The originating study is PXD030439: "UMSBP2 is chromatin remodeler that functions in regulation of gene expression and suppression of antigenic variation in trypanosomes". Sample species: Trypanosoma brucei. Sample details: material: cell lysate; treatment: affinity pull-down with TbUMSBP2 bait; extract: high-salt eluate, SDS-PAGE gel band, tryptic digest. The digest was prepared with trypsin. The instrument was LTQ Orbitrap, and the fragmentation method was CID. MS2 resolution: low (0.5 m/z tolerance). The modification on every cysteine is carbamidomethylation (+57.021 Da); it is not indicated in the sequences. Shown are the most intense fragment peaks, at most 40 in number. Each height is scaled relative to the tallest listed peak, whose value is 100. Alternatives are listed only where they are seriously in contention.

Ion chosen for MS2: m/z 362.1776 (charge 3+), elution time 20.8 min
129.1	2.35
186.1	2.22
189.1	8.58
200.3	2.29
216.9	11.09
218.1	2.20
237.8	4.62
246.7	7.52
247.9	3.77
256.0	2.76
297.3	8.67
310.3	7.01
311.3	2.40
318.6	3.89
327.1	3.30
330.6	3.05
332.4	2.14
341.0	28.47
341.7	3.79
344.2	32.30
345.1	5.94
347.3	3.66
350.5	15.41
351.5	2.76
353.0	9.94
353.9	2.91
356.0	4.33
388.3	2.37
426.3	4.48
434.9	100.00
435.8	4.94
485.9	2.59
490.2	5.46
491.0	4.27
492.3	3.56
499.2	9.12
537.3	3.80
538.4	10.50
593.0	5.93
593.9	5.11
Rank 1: SEKM[+15.9949]PWYK
Est. probability: 0.99
Mods: oxidation on M4
Calculated mass: 1083.5059 Da
Mass error: +4.7 ppm
Matched intensity: 42%
Residues whose order the peaks leave open: K3-M4, P5-W6, Y7-K8
Peak labels:
189.1 → a2
216.9 → b2
246.7 → b4++
297.3 → y4++
388.3 → b6++
434.9 → y6++
499.2 → y7++